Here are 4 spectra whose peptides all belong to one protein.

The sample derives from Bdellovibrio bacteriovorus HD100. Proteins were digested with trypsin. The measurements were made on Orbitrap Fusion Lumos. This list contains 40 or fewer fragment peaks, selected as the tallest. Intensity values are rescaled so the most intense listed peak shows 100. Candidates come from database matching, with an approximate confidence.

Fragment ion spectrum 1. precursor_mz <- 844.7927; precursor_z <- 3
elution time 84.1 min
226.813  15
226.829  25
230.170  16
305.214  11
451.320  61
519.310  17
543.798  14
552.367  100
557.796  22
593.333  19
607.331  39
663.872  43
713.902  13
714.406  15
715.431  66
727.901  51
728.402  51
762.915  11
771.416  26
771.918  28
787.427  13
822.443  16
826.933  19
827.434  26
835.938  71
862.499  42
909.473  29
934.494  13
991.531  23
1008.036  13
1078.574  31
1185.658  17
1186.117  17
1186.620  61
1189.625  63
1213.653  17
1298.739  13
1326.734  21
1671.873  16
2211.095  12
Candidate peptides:
#1 [+304.2071]-VDREFYVLQSEFYTK[+304.2071]	0.99
Ion assignments: {"305.214": "tag ion", "451.320": "y1", "519.310": "b2", "552.367": "y2", "557.796": "b6++", "607.331": "b7++", "663.872": "b8++", "715.431": "y3", "727.901": "b9++", "728.402": "b9++ isotope", "771.416": "b10++", "771.918": "b10++ isotope", "787.427": "b4-NH3", "826.933": "b11-H2O++", "827.434": "b11-H2O++ isotope", "835.938": "b11++", "862.499": "y4", "909.473": "b12++", "934.494": "b5-NH3", "1078.574": "y6", "1185.658": "a7", "1213.653": "b7", "1298.739": "a8", "1326.734": "b8"}

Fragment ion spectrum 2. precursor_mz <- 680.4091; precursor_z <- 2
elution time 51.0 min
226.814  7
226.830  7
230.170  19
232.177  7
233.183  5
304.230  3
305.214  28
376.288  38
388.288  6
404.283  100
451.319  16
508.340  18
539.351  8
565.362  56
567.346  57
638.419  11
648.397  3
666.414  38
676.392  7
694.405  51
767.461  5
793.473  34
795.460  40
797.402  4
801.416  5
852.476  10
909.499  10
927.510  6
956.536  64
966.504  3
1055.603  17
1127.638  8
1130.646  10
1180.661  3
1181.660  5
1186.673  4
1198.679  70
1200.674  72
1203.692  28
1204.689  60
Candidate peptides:
#1 [+304.2071]-VYVEGGK[+304.2071]	0.99
Ion assignments: {"305.214": "tag ion", "376.288": "a1", "404.283": "b1", "451.319": "y1", "508.340": "y2", "539.351": "a2", "565.362": "y3", "567.346": "b2", "638.419": "a3", "666.414": "b3", "676.392": "y4-H2O", "694.405": "y4", "767.461": "a4", "793.473": "y5", "795.460": "b4", "852.476": "b5", "909.499": "b6", "956.536": "y6"}

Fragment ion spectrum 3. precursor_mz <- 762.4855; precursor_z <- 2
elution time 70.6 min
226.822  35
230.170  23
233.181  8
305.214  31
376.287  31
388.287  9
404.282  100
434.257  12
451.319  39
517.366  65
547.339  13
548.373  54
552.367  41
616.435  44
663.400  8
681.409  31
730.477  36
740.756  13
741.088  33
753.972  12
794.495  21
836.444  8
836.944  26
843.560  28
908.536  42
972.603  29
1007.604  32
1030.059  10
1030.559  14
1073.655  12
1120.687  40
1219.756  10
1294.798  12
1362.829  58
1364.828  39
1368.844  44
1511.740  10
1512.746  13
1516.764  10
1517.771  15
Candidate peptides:
#1 [+304.2071]-VIVNLETK[+304.2071]	0.99
Ion assignments: {"305.214": "tag ion", "376.287": "a1", "404.282": "b1", "451.319": "y1", "517.366": "b2", "552.367": "y2", "616.435": "b3", "663.400": "y3-H2O", "681.409": "y3", "730.477": "b4", "753.972": "parent-NH3++", "794.495": "y4", "843.560": "b5", "908.536": "y5", "972.603": "b6", "1007.604": "y6", "1073.655": "b7", "1120.687": "y7"}

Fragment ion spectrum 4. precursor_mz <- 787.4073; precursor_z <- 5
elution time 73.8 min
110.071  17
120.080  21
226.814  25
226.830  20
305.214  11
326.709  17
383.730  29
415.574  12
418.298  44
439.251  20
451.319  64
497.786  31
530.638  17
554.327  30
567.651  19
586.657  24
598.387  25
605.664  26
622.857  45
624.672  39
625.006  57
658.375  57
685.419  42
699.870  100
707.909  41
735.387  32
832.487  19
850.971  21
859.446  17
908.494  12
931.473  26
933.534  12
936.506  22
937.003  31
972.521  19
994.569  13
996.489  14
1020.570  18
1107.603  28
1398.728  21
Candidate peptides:
#1 [+304.2071]-LPHNIDLHAVTGQGGGAEGSFTAPGHSSTFSFK[+304.2071]	0.99
Ion assignments: {"110.071": "imm. H", "120.080": "imm. F", "305.214": "tag ion", "326.709": "b3++", "383.730": "b4++", "415.574": "b8+++", "418.298": "b1", "439.251": "b9+++", "451.319": "y1", "497.786": "b6++", "554.327": "b7++", "567.651": "b13+++", "586.657": "b14+++", "598.387": "y2", "605.664": "b15+++", "622.857": "b8++", "624.672": "b16+++", "625.006": "b16+++ isotope", "658.375": "b9++", "685.419": "y3", "699.870": "y10++", "707.909": "b10++", "735.387": "y11++", "832.487": "y4", "850.971": "b13++", "859.446": "y13++", "931.473": "y15++", "933.534": "y5", "936.506": "b16++", "937.003": "b16++ isotope", "994.569": "b6", "1020.570": "y6", "1107.603": "y7", "1398.728": "y10"}

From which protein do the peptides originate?
Copper-containing nitrite reductase (Bd2608, Q6MK08).

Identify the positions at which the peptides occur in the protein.
VIVNLETK (54-61), LPHNIDLHAVTGQGGGAEGSFTAPGHSSTFSFK (107-139), VDREFYVLQSEFYTK (178-192), VYVEGGK (264-270).

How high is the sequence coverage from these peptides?
63 of 471 amino acid residues (13%).